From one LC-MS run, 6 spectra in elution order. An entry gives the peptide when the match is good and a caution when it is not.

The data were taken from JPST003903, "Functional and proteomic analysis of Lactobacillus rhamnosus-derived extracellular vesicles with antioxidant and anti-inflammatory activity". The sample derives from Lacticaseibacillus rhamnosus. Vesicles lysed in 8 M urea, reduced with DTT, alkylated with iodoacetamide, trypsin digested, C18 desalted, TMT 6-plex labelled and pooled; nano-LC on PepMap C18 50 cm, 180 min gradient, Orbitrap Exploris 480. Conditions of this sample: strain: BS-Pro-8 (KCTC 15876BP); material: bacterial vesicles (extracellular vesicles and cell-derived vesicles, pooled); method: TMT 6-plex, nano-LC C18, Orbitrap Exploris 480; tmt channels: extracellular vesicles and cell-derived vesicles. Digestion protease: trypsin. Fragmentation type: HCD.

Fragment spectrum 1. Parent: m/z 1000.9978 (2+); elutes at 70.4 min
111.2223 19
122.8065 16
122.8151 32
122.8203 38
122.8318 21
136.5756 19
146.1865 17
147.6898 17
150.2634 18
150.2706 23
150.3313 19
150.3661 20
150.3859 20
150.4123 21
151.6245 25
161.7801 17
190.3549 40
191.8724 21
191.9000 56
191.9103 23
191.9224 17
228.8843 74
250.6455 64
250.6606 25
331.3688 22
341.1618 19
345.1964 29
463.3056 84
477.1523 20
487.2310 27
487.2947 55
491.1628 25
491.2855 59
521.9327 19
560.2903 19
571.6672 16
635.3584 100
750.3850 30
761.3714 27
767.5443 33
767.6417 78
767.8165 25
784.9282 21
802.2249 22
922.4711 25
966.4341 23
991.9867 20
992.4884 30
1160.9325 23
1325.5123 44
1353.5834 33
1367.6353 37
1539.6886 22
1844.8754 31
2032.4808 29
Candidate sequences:
  (+229.16)-DGSAGYGEITADGDSK(+229.16) | 90%
Backbone bonds with an ion: 7 of 15; Taxon: Lacticaseibacillus rhamnosus
What each peak is: 463.3056 (y2); 635.3584 (y4); 750.3850 (y5); 922.4711 (y7); 345.1964 (b1); 560.2903 (b4); 966.4341 (b8); 991.9867 (precursor-H2O^2); 992.4884 (precursor-NH3^2)

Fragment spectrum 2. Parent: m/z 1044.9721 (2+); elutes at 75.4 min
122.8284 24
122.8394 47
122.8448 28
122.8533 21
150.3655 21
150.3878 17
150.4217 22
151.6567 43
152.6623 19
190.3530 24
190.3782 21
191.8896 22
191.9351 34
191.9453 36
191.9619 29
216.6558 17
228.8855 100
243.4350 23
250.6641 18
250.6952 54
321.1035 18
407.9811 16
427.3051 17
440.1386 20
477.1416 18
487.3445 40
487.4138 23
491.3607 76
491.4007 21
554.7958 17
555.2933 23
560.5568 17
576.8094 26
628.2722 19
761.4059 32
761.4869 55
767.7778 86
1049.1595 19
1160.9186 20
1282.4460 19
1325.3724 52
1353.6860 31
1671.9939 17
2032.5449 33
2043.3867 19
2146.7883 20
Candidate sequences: unidentified

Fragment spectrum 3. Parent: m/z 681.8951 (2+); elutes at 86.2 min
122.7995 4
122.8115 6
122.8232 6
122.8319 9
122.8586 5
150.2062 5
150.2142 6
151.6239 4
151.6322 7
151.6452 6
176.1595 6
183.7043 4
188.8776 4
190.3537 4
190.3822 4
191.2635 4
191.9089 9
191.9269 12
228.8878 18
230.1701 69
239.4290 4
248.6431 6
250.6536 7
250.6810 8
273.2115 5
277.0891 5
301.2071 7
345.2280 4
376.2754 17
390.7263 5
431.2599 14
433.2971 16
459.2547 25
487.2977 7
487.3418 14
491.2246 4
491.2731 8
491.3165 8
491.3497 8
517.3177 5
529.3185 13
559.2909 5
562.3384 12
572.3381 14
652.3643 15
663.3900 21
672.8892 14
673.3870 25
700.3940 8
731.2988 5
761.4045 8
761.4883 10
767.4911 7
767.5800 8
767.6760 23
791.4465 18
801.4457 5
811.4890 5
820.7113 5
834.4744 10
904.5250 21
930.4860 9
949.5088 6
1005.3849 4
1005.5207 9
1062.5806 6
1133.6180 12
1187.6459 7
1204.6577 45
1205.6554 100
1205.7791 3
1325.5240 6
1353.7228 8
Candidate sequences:
  (+229.16)-ALDELSEK(+229.16) | 40%
What each peak is: 376.2754 (y1); 834.4744 (y5); 949.5088 (y6); 1062.5806 (y7); 301.2071 (b1); 529.3185 (b3); 273.2115 (a1); 672.8892 (precursor-H2O^2); 673.3870 (precursor-NH3^2); 230.1701 (whole tag)

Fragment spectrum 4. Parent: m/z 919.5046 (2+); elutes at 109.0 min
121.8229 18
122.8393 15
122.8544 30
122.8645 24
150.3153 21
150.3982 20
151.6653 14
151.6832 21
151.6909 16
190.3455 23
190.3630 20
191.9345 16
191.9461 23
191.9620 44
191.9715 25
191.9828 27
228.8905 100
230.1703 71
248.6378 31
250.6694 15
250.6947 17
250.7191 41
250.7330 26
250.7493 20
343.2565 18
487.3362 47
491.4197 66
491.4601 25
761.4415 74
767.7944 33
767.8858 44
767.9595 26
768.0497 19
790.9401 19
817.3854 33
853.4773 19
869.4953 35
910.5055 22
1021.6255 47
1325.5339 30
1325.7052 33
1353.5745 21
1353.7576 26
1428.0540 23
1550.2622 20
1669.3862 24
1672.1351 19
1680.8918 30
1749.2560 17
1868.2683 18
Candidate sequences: no confident match

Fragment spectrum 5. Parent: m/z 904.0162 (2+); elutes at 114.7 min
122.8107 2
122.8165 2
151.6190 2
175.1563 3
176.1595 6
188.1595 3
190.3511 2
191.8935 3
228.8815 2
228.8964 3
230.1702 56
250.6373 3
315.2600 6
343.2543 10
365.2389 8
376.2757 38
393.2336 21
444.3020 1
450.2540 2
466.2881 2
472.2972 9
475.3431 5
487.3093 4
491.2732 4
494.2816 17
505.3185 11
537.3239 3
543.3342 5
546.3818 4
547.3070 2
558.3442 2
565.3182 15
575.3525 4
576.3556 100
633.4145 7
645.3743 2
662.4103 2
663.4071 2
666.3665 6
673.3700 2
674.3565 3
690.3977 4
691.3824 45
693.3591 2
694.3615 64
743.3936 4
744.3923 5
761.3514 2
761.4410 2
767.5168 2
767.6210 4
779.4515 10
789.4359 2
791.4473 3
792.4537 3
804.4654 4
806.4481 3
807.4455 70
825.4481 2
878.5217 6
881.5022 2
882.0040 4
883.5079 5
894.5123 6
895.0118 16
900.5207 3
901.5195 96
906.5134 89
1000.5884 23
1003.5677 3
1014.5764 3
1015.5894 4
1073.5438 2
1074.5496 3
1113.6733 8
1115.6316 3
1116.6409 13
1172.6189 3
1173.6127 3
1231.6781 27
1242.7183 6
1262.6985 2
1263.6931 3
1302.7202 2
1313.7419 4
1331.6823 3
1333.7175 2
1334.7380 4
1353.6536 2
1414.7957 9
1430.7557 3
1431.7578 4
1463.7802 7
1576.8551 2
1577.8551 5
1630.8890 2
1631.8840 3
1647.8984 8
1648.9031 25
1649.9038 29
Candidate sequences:
  (+229.16)-QADK(+229.16)SENAEK(+229.16) | 40%
What each peak is: 376.2757 (y1); 505.3185 (y2); 576.3556 (y3); 690.3977 (y4); 1231.6781 (b7); 1431.7578 (b9); 487.3093 (y2-H2O); 558.3442 (y3-H2O); 673.3700 (y4-NH3); 895.0118 (precursor-H2O^2); 230.1702 (whole tag)

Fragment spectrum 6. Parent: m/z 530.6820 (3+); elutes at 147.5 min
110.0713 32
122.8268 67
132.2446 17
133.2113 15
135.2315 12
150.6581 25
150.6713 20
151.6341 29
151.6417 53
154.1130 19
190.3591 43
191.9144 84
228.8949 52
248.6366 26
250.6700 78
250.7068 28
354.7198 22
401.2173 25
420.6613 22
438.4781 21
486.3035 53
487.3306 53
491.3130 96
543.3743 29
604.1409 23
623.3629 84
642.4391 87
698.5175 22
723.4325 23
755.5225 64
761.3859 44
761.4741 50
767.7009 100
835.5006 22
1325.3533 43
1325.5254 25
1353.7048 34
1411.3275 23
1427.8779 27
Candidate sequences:
  (+229.16)-ILSVIIVHTLPR | 85%
Backbone bonds with an ion: 5 of 11; Taxon: Lacticaseibacillus rhamnosus
What each peak is: 486.3035 (y4); 623.3629 (y5); 543.3743 (b3); 642.4391 (b4); 755.5225 (b5); 110.0713 (imm. H)